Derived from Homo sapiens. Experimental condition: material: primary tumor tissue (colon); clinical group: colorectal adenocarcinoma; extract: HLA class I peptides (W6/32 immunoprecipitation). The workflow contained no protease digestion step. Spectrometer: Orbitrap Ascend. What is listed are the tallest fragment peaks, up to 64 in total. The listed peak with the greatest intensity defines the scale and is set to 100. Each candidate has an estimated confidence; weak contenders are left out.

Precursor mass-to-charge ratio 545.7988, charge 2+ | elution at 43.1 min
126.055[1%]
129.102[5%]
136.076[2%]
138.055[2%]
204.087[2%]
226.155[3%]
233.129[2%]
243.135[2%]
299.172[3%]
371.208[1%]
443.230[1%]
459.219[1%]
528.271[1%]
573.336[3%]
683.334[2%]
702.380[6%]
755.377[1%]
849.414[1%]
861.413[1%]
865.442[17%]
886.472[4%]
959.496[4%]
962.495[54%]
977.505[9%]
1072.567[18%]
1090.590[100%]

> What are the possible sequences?
KPYEGRVEI, probability 99%

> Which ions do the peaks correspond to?
mz,ion
573.34,y5
702.38,y6
865.44,y7
962.50,y8
226.16,b2
959.50,b8
243.14,y2-H2O
371.21,b3-H2O
1090.59,p
136.08,imm. Y

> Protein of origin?
Lysyl oxidase homolog 3 (LOXL3, P58215), residues 52 to 60.

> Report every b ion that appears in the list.
b2 and b8.

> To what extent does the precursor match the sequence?
The calculated m/z equals 545.7982; accordingly, the error equals +1.1 ppm.

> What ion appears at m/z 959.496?
m/z 959.496 is assigned as b8, that is, the first 8 residues (KPYEGRVE), charge 1+.